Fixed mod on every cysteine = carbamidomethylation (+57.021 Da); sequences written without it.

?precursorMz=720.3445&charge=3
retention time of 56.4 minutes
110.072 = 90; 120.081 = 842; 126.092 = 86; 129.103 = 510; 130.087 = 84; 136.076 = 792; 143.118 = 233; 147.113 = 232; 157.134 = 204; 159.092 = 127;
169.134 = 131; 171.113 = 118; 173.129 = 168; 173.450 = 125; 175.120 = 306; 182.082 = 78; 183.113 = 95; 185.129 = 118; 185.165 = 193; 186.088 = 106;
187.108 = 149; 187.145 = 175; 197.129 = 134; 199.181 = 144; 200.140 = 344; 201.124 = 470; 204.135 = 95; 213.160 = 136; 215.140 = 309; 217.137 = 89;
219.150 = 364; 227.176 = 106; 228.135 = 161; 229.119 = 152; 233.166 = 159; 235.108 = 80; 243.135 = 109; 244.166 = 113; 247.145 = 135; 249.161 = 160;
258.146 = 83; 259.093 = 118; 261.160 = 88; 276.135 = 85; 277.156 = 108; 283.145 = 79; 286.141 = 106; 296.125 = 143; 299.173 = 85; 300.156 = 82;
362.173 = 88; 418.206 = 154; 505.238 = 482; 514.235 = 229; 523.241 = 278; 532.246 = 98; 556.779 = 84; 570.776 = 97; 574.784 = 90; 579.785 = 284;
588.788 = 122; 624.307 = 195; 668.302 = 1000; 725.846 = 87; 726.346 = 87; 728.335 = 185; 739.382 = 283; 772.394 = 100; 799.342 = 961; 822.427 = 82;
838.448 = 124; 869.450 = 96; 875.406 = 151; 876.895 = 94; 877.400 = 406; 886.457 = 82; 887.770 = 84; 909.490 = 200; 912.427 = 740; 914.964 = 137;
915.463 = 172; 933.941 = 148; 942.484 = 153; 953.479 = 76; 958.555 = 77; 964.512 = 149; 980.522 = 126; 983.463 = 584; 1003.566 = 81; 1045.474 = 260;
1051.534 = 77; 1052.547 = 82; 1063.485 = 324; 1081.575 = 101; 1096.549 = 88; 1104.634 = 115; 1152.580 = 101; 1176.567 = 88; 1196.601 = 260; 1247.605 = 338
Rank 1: VNRGDADFSTLAIMYSQDR (confident)
Modified residues: none
Elemental formula: C91H143N27O32S
Theoretical neutral mass: 2158.0113 Da
Error: +0.2 ppm
Intensity explained: 47%
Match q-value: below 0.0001
Stretches of unproven order: V1-D7, S9-T10, Q17-D18
Peak identities: imm F 120.081; imm Y 136.076; int LA-CO 157.134; y1 175.120; int LA 185.129; int TL-CO 187.145; int TL-H2O 197.129; int TL 215.140; int FS 235.108; y3 418.206; y4 505.238; b10-H2O^2 523.241; b10^2 532.246; b11-H2O^2 579.785; b11^2 588.788; b12^2 624.307; y5 668.302; b7 728.335; y6 799.342; b8 875.406; y7 912.427; y8 983.463; b10-H2O 1045.474; b10 1063.485; y9 1096.549; b11 1176.567; b12 1247.605

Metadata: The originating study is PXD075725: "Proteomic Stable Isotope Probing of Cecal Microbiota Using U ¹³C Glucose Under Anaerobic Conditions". Conditions of this sample: organism: mouse cecal microbiota; treatment: 100% U-13C glucose labelling; medium: deoxygenated M9 medium with 0.3 g/L sodium thioglycolate; setting: anaerobic incubation. Proteins were proteolysed with trypsin. Instrument used: Orbitrap Fusion Lumos. Fragmentation used: HCD.